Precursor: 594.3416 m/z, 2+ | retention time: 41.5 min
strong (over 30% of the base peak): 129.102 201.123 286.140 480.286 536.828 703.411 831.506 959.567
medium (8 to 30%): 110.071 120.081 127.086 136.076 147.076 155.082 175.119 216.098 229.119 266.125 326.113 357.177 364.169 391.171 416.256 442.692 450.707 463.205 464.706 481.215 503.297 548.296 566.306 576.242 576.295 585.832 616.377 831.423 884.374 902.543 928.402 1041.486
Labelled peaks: 175.119 (y1 +R); 503.297 (y4 +TQV); 616.377 (y5 +L); 703.411 (y6 +S); 831.506 (y7 +K); 416.256 (y7²⁺); 902.543 (y8 +A); 959.567 (y9 +G); 480.286 (y9²⁺); 536.828 (y10²⁺ +I); 229.119 (b2 +DI); 286.140 (b3 +G); 357.177 (b4 +A); 201.123 (a2); 585.832 (parent-NH3²⁺)
Candidates:
* DIGAKSLTQVR, secure
Mods: none
Theoretical neutral mass: 1186.6670 Da
Precursor error: +1.4 ppm
Explained intensity: 57%
Bonds covered: 8 of 10
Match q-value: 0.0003
Observed mass: 1186.669 Da
Stretches of unproven order: T8-V10

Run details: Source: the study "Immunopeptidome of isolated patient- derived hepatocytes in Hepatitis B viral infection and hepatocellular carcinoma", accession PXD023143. Species sampled: Homo sapiens. The sample: extract: HLA-I bound peptides (immunoprecipitation). Proteolytic digestion was not part of the sample preparation. Instrument: Orbitrap Fusion Lumos; fragmentation: HCD.